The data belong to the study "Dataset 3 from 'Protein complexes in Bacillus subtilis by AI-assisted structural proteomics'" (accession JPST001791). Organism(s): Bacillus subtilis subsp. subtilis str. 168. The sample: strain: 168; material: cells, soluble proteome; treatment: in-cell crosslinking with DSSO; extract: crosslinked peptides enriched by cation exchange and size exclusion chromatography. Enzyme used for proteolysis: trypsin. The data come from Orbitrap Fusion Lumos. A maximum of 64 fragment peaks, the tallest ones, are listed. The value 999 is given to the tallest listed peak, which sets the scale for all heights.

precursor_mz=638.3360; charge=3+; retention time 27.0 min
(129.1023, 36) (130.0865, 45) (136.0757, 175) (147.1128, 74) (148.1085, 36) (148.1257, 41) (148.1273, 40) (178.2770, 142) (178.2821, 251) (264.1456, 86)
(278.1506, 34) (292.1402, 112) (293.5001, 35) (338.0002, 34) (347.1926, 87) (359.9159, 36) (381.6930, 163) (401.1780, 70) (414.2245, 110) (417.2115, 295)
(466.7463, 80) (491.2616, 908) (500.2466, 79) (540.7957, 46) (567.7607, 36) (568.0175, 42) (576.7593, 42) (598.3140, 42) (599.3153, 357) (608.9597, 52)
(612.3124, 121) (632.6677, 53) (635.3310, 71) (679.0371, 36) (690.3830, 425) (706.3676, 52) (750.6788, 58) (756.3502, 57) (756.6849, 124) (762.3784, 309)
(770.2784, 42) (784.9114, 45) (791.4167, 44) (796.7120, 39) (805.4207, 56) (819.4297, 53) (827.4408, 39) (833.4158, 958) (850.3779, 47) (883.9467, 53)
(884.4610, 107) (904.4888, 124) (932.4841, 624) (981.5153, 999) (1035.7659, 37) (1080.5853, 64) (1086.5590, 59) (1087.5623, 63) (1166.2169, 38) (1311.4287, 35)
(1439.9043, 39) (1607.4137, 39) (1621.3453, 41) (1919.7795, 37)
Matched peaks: 147.1128 [y1 +K], 347.1926 [y3 +AE], 690.3830 [y6 +PFV], 827.4408 [y7 +H], 414.2245 [y7++], 884.4610 [y8 +G], 981.5153 [y9 +P], 491.2616 [y9++], 1080.5853 [y10 +V], 540.7957 [y10++], 401.1780 [b3 +RED], 500.2466 [b4 +V], 599.3153 [b5 +V], 762.3784 [b6 +Y], 381.6930 [b6++], 833.4158 [b7 +A], 417.2115 [b7++], 932.4841 [b8 +V], 466.7463 [b8++], 1086.5590 [b10 +PG], 612.3124 [b11++ +H], 819.4297 [b15++], 883.9467 [b16++ +E], 129.1023 [y1-H2O], 130.0865 [y1-NH3], 805.4207 [y15-H2O++], 904.4888 [a8], 292.1402 [internal PGH], 635.3310 [internal PGHPFV], 136.0757 [imm. Y], 1087.5623 [b10 13C]
Proposed peptide: REDVVYAVPGHPFVAEK (0.99)
Modifications: none; Calculated mass: 1911.9843 Da; Backbone bonds with an ion: 12 of 16; Protein: Uncharacterized protein YabN (yabN, P37556); Protein positions: 82-98; Taxon: Bacillus subtilis; Stretches of unproven order: R1-D3, P12-V14